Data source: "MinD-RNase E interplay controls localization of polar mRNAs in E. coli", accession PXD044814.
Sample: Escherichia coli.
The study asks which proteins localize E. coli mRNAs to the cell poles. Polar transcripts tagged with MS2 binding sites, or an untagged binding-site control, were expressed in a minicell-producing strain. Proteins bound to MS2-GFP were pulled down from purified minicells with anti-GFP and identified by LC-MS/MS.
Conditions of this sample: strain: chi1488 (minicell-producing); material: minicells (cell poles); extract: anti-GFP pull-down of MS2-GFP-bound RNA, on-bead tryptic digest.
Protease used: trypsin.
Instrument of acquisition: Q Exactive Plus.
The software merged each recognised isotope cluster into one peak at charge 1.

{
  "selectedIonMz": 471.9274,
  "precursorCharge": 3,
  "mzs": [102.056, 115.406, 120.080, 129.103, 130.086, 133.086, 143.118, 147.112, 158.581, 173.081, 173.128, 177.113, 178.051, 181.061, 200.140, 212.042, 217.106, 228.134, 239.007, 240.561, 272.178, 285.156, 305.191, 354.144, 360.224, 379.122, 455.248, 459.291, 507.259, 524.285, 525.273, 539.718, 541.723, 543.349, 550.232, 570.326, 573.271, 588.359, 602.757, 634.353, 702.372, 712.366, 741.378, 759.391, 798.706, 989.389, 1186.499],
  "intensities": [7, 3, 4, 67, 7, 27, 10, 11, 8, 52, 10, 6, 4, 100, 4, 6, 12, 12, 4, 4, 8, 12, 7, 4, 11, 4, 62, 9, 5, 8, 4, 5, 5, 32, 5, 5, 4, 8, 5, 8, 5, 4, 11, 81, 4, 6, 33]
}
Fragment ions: [(147.112, "y1"), (360.224, "y3"), (459.291, "y4"), (702.372, "y6"), (759.391, "y7"), (285.156, "b3"), (129.103, "y1-H2O"), (130.086, "y1-NH3"), (570.326, "y5-NH3"), (741.378, "y7-H2O"), (524.285, "b6-H2O"), (525.273, "b6-NH3"), (143.118, "a2")]
Potential peptides:
- VANLGSLGDQVNVK	good
Calculated mass: 1412.7623 Da; Precursor error: -1.4 ppm; Intensity explained: 34%; From protein: Large ribosomal subunit protein bL9 (rplI, P0A7R3); Location: 9-22; Organism: Escherichia coli; Order not fixed by the main ion series: V1-N3, L4-L7, D9-Q10, N12-V13